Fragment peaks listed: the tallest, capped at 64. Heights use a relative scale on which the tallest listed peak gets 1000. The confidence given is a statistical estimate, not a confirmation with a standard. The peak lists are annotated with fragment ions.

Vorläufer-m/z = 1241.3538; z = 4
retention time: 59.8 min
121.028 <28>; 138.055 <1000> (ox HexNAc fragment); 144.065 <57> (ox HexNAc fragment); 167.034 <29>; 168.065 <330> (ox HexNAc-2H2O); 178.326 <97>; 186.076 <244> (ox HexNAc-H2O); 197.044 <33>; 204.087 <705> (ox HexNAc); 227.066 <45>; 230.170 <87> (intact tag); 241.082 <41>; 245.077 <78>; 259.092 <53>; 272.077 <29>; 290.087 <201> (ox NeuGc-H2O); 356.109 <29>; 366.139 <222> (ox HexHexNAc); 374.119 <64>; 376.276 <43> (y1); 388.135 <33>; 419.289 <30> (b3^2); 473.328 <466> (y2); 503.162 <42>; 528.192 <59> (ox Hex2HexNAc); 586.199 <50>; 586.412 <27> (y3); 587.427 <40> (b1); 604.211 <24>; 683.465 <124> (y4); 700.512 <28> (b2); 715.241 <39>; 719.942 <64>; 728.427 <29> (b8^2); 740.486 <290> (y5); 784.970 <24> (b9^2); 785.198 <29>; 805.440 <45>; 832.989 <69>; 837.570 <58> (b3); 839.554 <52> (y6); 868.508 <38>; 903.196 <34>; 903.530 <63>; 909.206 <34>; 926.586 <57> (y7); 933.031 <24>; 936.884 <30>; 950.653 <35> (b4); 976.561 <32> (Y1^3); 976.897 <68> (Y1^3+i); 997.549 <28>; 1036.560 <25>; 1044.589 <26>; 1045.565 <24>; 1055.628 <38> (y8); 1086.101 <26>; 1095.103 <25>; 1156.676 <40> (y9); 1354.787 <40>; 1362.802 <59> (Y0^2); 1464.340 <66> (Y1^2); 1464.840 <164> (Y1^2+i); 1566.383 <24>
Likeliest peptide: [TMT6plex]-K[TMT6plex]LHINYNN[Glycan:HexNAc4Hex5NeuGc2]LTESVGPLPK[TMT6plex] at M+1, probability 90%
Modified residues: a TMT 6/10/11-plex tag on the N-terminus, a TMT 6/10/11-plex tag on K1, an N-glycan of composition HexNAc4Hex5NeuGc2 on N8 and a TMT 6/10/11-plex tag on K18
Intensity explained: 77%
From protein: Lumican (Lum, P51885)
Protein positions: 120-137
Precursor neutral mass: 4961.386 Da (M+1 peak)
Order not fixed by the main ion series: N5-N8

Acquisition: Derived from Mus musculus. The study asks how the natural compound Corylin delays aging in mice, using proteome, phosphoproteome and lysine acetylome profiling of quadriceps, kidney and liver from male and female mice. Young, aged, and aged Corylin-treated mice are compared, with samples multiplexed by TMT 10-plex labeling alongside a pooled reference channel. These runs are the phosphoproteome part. Experimental condition: strain: C57BL/6J; material: quadriceps muscle; extract: TiO2 phosphopeptide enrichment (acetyl-lysine flow-through); sex: male; mixed groups: young, aged, aged + Corylin, pooled reference. Enzymatic digestion was performed using trypsin. Data acquired on Orbitrap Fusion Lumos.